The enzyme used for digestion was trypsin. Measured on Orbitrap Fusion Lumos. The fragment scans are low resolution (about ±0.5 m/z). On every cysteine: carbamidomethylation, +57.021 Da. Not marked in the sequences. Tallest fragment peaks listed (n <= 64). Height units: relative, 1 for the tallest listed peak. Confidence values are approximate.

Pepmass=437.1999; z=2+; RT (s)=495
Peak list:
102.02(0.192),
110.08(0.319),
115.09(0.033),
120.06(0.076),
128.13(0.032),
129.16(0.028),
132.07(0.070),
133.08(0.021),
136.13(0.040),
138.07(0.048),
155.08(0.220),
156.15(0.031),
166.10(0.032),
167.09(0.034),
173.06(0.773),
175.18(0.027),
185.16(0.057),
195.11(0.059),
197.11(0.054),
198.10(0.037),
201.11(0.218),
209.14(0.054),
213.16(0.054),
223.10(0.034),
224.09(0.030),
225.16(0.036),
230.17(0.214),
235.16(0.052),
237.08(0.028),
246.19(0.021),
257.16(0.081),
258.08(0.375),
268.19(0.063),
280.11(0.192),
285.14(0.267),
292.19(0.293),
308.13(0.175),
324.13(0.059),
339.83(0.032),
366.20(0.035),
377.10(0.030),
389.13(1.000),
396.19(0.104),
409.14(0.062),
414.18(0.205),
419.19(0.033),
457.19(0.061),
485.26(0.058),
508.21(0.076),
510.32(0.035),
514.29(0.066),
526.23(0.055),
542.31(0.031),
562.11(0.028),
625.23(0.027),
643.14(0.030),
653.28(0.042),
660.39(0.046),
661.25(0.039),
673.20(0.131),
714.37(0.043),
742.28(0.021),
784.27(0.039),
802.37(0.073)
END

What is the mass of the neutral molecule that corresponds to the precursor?
The calculation (m/z − 1.00728) × 2 returns 872.385 Da.

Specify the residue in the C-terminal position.
Leucine or isoleucine, L/I.

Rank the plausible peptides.
#1 AEFHPCL (0.99)

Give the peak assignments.
110.08 (immonium H); 120.06 (immonium F); 132.07 (y1); 173.06 (a2); 201.11 (b2); 292.19 (y2); 389.13 (y3); 457.19 (a4); 485.26 (b4); 526.23 (y4); 673.20 (y5); 742.28 (b6); 784.27 (y6-H2O); 802.37 (y6)

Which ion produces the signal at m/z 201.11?
m/z 201.11 = b2; the first 2 residues (AE), charge 1+.

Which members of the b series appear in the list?
b2, b4 and b6.